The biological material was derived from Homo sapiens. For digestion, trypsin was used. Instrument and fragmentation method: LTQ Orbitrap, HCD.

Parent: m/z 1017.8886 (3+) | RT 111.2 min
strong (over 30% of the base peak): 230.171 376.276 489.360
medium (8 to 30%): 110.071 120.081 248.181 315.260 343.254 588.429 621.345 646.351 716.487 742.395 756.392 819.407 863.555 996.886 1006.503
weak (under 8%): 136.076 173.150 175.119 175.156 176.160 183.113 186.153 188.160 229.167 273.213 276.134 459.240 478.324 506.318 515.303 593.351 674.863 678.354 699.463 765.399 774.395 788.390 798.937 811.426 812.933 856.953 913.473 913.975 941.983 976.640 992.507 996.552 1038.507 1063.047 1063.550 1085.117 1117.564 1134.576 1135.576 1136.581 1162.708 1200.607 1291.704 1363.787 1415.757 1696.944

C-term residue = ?
That is lysine (K).

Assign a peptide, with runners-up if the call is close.
[TMT6plex]-IYDM[Oxidation]DK[TMT6plex]DGYISNGELFQVLK[TMT6plex]
Conf.: 0.99
Next best: none found

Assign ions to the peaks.
230.171  intact tag
376.276  y1
489.360  y2
621.345  b3
343.254  b1
315.260  a1
588.429  y3
716.487  y4
120.081  immonium F
863.555  y5
819.407  b5-CH4SO
506.318  b2
976.640  y6
136.076  immonium Y
1363.787  y10
699.463  y4-NH3
593.351  a3
478.324  a2
1085.117  y15²⁺
1162.708  y8
276.134  internal FQ
1038.507  b14²⁺
678.354  b7²⁺
996.552  parent-CH4SO³⁺
788.390  b9²⁺
1696.944  y13

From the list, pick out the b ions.
b1, b2, b3, b7, b9 and b14.

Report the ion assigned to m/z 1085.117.
m/z 1085.117 is due to y15²⁺, that is, the last 15 residues (KDGYISNGELFQVLK), charge 2+.

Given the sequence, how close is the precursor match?
Computed m/z 1017.8820, giving +6.4 ppm error.